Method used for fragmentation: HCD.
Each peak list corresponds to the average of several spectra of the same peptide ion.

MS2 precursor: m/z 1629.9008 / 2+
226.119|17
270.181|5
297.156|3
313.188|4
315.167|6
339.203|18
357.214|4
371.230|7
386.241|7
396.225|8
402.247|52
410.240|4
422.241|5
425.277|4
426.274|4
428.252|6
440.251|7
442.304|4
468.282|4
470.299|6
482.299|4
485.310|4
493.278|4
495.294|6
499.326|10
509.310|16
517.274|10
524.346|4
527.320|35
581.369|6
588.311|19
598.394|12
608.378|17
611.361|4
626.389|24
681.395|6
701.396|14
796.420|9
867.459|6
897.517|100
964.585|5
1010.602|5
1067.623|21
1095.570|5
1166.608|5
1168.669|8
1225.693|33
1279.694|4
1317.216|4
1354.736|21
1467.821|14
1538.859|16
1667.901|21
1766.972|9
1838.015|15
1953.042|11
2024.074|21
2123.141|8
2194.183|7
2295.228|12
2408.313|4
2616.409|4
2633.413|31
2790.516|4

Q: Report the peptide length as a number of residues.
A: 34 amino acid residues.

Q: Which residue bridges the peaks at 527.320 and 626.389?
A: Subtraction gives 99.069, which matches the residue mass of valine (V) (99.068).

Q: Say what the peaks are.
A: 402.247 -> y4; 517.274 -> y5 +D; 588.311 -> y6 +A; 701.396 -> y7 +I; 897.517 -> y9 +PV; 1010.602 -> y10 +I; 1067.623 -> y11 +G; 1168.669 -> y12 +T; 1225.693 -> y13 +G; 1354.736 -> y14 +E; 1467.821 -> y15 +L; 1538.859 -> y16 +A; 1667.901 -> y17 +E; 1766.972 -> y18 +V; 1838.015 -> y19 +A; 1953.042 -> y20 +D; 2024.074 -> y21 +A; 2123.141 -> y22 +V; 2194.183 -> y23 +A; 2295.228 -> y24 +T; 2408.313 -> y25 +I; 2633.413 -> y27 +PQ; 1317.216 -> y27^2; 371.230 -> b4; 470.299 -> b5 +V; 527.320 -> b6 +G; 626.389 -> b7 +V; 964.585 -> b10 +PQI; 2616.409 -> y27-NH3; 509.310 -> b6-H2O; 608.378 -> b7-H2O; 442.304 -> a5; 499.326 -> a6; 598.394 -> a7; 226.119 -> int. PQ; 313.188 -> int. GVGV; 315.167 -> int. TGVG; 339.203 -> int. PQI; 357.214 -> int. VTGV; 440.251 -> int. PQIT

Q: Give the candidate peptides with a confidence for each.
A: IVTGVGVPQITAVADAVEALEGTGIPVIADGGIR
Estimated confidence: high, 99%
Alternatives: none

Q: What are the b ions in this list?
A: b4, b5, b6, b7 and b10.

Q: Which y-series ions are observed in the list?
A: y4, y5, y6, y7, y9, y10, y11, y12, y13, y14, y15, y16, y17, y18, y19, y20, y21, y22, y23, y24, y25 and y27.

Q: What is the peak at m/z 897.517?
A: m/z 897.517 is identified as y9, representing the last 9 residues (PVIADGGIR), charge 1+.

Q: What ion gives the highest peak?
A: Ion y9 is the peak at m/z 897.517: the last 9 residues (PVIADGGIR), charge 1+.